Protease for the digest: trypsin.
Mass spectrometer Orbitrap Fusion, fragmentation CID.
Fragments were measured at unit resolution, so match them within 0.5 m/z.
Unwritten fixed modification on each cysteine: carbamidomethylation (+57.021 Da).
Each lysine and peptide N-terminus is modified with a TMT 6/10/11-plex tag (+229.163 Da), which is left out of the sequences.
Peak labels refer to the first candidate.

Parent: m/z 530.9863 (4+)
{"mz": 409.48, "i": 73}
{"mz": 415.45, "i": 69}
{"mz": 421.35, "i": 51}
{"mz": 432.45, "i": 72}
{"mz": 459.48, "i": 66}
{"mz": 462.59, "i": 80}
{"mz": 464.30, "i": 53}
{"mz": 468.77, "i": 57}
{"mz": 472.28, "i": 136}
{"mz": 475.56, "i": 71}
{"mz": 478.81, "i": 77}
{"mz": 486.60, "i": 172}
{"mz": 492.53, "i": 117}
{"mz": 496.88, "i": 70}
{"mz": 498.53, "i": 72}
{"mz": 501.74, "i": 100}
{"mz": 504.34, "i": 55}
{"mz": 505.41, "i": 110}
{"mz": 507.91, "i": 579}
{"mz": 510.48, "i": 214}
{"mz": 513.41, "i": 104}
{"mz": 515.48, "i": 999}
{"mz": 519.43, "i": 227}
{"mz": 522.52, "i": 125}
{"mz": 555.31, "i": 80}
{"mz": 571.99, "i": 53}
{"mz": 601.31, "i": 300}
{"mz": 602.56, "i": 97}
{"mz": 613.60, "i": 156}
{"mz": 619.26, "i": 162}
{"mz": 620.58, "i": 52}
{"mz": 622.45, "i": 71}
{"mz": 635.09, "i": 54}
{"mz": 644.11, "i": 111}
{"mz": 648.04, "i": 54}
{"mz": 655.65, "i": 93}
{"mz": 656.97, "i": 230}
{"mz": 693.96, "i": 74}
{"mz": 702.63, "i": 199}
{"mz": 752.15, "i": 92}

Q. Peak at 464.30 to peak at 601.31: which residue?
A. Gap of 137.01 observed, consistent with residue mass 137.06 for histidine (H).

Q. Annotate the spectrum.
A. {"472.28": "y3 +CHR", "619.26": "y4 +M[Oxidation]", "644.11": "y9(2+)", "507.91": "y11(3+) +PH", "464.30": "b2 +AY", "601.31": "b3 +H", "571.99": "b7(2+)", "622.45": "b8(2+) +T", "702.63": "b9(2+) +C"}

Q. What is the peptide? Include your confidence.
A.
  AYHPHCFTCVM[Oxidation]CHR (very strong)